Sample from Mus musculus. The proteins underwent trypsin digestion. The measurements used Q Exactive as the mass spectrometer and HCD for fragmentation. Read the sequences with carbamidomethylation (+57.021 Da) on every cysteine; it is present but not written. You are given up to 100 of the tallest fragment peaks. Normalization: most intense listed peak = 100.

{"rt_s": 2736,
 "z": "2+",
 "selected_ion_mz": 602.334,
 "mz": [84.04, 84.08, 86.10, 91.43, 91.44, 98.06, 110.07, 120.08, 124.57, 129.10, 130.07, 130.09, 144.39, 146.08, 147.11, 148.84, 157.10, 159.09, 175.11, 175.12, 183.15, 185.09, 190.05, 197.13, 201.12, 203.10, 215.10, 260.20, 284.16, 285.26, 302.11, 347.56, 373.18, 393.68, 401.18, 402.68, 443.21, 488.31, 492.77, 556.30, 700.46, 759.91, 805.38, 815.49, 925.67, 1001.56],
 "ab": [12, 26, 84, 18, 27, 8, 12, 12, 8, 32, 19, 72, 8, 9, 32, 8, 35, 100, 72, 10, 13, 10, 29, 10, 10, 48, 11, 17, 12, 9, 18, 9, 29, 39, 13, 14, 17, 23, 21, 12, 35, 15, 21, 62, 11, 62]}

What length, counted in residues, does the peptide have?
Residues: 10.

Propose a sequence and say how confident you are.
TTWDVIDIIK
Estimated probability: 99%
Not ruled out: none close

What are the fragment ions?
84.08: imm K-NH3 | 86.10: imm L/I | 129.10: y1-H2O | 130.09: y1-NH3 | 147.11: y1 | 159.09: imm W | 175.11: a2 | 185.09: b2-H2O | 203.10: b2 | 215.10: internal DV | 260.20: y2 | 302.11: internal WD | 401.18: internal WDV | 443.21: internal DVID | 488.31: y4 | 492.77: y8-NH3^2 | 700.46: y6 | 815.49: y7

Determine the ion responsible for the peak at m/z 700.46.
m/z 700.46 corresponds to y6, i.e. the last 6 residues (VIDIIK), charge 1+.